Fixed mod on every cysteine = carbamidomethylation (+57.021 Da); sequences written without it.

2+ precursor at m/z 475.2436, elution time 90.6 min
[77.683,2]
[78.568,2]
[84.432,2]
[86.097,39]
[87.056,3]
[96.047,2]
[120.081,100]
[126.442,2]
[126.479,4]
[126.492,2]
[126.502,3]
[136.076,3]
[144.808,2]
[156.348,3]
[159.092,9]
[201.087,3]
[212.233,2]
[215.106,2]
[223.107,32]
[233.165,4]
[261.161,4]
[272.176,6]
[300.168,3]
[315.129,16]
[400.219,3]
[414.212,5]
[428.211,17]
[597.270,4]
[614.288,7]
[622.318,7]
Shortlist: {"AENLWIFG": 0.95}
PTMs: none
Error: +2.2 ppm
From protein: NADP-dependent oxidoreductase domain-containing protein (SMACR_04649, A0A8S8ZGR5)
Residues: 426-433
Species: Sordaria macrospora
Measured neutral mass: 948.473 Da
Cleavage: one end was not made by the enzyme
Residues whose order the peaks leave open: A1-E2, F7-G8
Fragment annotation:
120.081,imm F
86.097,imm L/I
223.107,y2
428.211,b4
315.129,b3
159.092,imm W
614.288,b5
272.176,int. LW-CO
414.212,int. NLW
233.165,int. IF-CO
261.161,int. IF
597.270,b5-NH3
400.219,a4
300.168,int. LW
201.087,b2
87.056,imm N

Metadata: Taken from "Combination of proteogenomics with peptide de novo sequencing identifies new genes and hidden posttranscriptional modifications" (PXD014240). Species: Sordaria macrospora. Proteogenomics study refining the genome annotation of the model fungus Sordaria macrospora by combining database searches, six-frame translation and de novo peptide sequencing. Wild-type mycelium was grown in different media (BMM, CM, SWG) and for different times (2 to 7 days) to cover developmental and physiological states, including detection of A-to-I RNA editing events. The sample: strain: R19027 (wild type); genotype: wild type; genome: PRJNA391581; material: mycelium; time: 7 days; medium: BMM liquid medium; method: trypsin digestion, pH 8. Proteins were cut into peptides with trypsin.